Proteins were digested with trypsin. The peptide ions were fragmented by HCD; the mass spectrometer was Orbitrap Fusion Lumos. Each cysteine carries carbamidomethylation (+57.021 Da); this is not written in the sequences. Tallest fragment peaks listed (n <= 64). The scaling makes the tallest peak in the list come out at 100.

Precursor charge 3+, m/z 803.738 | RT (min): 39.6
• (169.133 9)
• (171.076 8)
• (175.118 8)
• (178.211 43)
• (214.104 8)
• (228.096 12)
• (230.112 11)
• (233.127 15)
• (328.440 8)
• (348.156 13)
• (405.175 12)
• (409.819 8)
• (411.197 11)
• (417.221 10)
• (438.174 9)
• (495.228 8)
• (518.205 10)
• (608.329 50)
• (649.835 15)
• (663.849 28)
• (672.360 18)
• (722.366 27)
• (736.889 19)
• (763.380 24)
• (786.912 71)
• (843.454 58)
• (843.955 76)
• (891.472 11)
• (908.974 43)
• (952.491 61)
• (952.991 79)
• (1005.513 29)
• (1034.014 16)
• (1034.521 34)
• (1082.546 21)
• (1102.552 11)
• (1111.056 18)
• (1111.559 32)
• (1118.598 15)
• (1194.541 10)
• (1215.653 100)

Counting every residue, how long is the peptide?
Its length is 23 residues.

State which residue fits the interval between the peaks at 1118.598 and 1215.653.
The match is proline (P): gap 97.055, residue mass 97.053.

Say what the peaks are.
- 171.076: b2-H2O
- 175.118: y1
- 228.096: b3-H2O
- 230.112: int TQ
- 348.156: int PYS
- 405.175: int GPYS
- 417.221: y4
- 495.228: int YSMI
- 608.329: y12++
- 663.849: y13-NH3++
- 672.360: y13++
- 763.380: y7
- 786.912: y15++
- 843.454: y16++
- 843.955: y16++ M+1
- 891.472: y8
- 908.974: y17++
- 952.491: y18++
- 952.991: y18++ M+1
- 1005.513: y10
- 1034.014: y19++
- 1034.521: y19++ M+1
- 1082.546: y20++
- 1102.552: y21-NH3++
- 1111.056: y21++
- 1111.559: y21++ M+1
- 1118.598: y11
- 1194.541: b11
- 1215.653: y12

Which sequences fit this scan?
STGPYSMITQQPLGGKAQFGGQR
Reliability: high

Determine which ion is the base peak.
m/z 1215.653 corresponds to y12, i.e. the last 12 residues (PLGGKAQFGGQR), charge 1+.

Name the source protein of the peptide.
DNA-directed RNA polymerase subunit beta (rpoB, P60281), residues 1036 to 1058.